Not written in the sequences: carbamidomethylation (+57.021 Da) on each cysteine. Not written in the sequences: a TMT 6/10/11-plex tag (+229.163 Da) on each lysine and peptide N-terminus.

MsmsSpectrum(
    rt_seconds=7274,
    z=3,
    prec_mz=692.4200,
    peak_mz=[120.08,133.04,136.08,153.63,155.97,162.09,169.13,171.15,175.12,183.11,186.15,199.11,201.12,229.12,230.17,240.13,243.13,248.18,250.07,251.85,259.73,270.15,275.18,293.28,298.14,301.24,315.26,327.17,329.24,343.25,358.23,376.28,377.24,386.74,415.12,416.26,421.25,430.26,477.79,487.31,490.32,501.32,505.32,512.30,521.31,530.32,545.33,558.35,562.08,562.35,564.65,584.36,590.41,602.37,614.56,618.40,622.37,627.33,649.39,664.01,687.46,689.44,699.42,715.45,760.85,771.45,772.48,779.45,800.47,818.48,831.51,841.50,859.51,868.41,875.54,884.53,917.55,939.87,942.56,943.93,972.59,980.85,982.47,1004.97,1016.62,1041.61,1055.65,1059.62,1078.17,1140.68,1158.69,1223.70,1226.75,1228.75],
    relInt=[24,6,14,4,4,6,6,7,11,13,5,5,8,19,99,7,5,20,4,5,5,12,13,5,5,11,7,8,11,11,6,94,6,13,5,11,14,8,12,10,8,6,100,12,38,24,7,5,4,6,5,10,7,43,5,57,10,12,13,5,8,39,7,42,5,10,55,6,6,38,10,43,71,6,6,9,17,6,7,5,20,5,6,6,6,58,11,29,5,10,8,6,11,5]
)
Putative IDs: {"LTGTLGSLSVVEAIEK": "high"}
Modified residues: only the fixed ones | Calculated mass: 2074.2291 Da | Mass error: +4.4 ppm | Protein: Microtubule-actin cross-linking factor 1, isoforms 1/2/3/4 (Macf1, Q9QXZ0) | Position in protein: 1630-1645 | Organism: Mus musculus | Stretches of unproven order: T2-G3
Annotation:
* 183.11 = SL-H2O internal
* 201.12 = SL internal
* 229.12 = VE internal
* 230.17 = intact tag
* 243.13 = IE internal
* 315.26 = a1
* 343.25 = b1
* 376.28 = y1
* 487.31 = y2-H2O
* 501.32 = b3
* 505.32 = y2
* 584.36 = b4-H2O
* 602.37 = b4
* 618.40 = y3
* 687.46 = a5
* 689.44 = y4
* 715.45 = b5
* 772.48 = b6
* 779.45 = y13-NH3++
* 800.47 = y5-H2O
* 818.48 = y5
* 831.51 = a7
* 841.50 = b7-H2O
* 859.51 = b7
* 917.55 = y6
* 972.59 = b8
* 1016.62 = y7
* 1041.61 = b9-H2O
* 1059.62 = b9
* 1140.68 = b10-H2O
* 1158.69 = b10
Probable second peptide in the scan: VLEAELLVLR (2+, m/z 692.45): y1 175.12, b5 771.45, b6 884.53, y8 942.56, y9 1055.65

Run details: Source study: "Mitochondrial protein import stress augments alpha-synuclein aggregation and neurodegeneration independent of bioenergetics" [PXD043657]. The biological material was derived from Mus musculus. The sample: material: spinal cord, Triton X-100 insoluble fraction; extract: 0.5% Triton X-100 insoluble fraction. Proteins were digested with trypsin. The instrument used was Orbitrap Fusion Lumos.